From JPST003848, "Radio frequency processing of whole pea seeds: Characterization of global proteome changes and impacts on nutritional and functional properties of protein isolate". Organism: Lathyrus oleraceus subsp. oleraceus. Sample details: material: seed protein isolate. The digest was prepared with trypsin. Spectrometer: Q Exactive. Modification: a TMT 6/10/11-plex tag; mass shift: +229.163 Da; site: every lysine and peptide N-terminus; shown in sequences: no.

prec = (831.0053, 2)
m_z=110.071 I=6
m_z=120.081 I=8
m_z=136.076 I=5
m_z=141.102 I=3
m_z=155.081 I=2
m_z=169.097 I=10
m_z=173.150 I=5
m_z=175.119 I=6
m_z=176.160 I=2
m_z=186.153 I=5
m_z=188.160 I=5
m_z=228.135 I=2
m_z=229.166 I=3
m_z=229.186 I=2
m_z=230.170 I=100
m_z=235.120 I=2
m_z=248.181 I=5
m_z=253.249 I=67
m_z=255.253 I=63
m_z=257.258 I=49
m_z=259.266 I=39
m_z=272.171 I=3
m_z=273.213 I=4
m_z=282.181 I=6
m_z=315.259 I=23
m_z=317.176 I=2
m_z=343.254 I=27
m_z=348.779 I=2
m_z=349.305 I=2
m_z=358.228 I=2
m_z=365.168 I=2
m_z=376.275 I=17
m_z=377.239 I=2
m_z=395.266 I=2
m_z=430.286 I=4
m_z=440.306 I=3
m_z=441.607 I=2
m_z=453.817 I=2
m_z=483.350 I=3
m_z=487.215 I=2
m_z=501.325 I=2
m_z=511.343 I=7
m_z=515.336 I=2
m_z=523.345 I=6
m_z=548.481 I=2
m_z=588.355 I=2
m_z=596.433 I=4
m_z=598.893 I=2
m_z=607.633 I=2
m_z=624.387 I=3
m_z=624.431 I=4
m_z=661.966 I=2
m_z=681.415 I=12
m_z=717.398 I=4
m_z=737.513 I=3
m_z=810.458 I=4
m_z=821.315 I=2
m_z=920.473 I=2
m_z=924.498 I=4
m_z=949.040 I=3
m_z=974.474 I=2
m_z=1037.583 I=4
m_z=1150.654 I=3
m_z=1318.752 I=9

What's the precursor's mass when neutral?
Taking the proton mass 1.00728 off the m/z and then multiplying by 2 gives 1659.996 Da.

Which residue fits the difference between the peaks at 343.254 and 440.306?
The observed gap, 97.052, agrees with the residue mass of proline (P), 97.053.

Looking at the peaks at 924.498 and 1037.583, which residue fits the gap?
The gap equals 113.085 and corresponds to leucine or isoleucine (L/I), which has a residue mass of 113.084.

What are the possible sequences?
LPALLNEGTFK (99%)

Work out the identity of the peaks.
{"230.170": "cleaved tag", "343.254": "b1", "315.259": "a1", "376.275": "y1", "681.415": "y4", "1318.752": "y10", "120.081": "imm. F", "511.343": "b3", "523.345": "y2", "282.181": "internal PAL", "1037.583": "y7", "596.433": "a4", "624.431": "b4", "924.498": "y6", "810.458": "y5", "1150.654": "y8", "624.387": "y3", "440.306": "b2", "737.513": "b5", "483.350": "a3", "395.266": "internal PALL"}

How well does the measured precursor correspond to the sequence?
With a calculated m/z of 831.0055, the error comes to -0.3 ppm.